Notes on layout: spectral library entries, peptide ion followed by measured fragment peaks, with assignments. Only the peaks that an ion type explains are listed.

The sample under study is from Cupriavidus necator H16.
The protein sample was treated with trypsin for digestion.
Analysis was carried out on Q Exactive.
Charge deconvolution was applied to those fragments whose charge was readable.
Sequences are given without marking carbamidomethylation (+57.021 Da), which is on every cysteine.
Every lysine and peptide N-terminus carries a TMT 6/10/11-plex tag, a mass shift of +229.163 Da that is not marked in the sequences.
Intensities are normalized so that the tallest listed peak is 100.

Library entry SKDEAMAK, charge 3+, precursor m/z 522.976
1566.920:100 = p+|230.172:26 = whole tag|789.491:25 = b(3)+|918.534:11 = b(4)+|
989.571:8 = b(5)+|376.277:8 = y(1)+|1120.611:8 = b(6)+|447.315:7 = y(2)+|
778.435:6 = y(5)+|649.392:5 = y(4)+|578.355:5 = y(3)+|1191.648:4 = b(7)+|
890.539:4 = a(4)+|961.574:3 = a(5)+|1092.615:3 = a(6)+|646.469:2 = a(2)+|
893.463:2 = y(6)+|317.204:2 = b(1)+|1250.723:2 = y(7)+|760.426:1 = y(5)-H2O+|
674.464:1 = b(2)+
ID confidence: near certain, 99%